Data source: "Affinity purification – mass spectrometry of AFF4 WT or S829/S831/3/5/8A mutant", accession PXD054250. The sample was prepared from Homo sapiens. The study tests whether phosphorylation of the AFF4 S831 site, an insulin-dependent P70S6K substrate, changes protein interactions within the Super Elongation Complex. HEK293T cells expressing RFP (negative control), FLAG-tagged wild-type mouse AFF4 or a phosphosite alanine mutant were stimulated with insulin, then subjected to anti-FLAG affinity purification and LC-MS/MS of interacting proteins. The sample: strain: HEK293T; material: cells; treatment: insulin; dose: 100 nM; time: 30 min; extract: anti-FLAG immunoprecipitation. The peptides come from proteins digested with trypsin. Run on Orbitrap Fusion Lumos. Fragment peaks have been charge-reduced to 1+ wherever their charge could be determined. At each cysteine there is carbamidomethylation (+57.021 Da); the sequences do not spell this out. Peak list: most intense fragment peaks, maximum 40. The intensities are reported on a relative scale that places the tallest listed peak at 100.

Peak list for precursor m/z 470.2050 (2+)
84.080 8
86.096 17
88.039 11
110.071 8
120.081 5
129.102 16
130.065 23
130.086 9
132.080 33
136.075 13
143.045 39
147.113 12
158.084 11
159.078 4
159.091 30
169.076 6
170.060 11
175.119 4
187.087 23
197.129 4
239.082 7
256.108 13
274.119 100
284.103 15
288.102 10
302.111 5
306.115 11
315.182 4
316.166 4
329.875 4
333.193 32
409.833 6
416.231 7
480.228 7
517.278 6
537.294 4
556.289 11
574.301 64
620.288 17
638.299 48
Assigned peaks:
- y1, 147.113
- y2, 333.193
- y3, 480.228
- y5, 638.299
- b2, 302.111
- y1-H2O, 129.102
- y1-NH3, 130.086
- y2-H2O, 315.182
- y2-NH3, 316.166
- y3-CH4SO, 416.231
- y4-CH4SO, 517.278
- y5-CH4SO, 574.301
- y5-H2O, 620.288
- b2-H2O, 284.103
- a1, 88.039
- a2, 274.119
- internal GT, 159.078
- internal GTM(ox)-H2O, 288.102
- internal GTM(ox), 306.115
- immonium K-NH3, 84.080
- immonium W, 159.091
Interpretation: DWGTM(ox)WK, 0.95
Molecular formula: C43H58N10O12S
Theoretical neutral mass: 938.3956 Da
Precursor mass error: -0.2 ppm
Matched intensity: 64%
Cleavages seen: 4 of 6
Organism: Homo sapiens
Order not fixed by the main ion series: D1-W2, G3-T4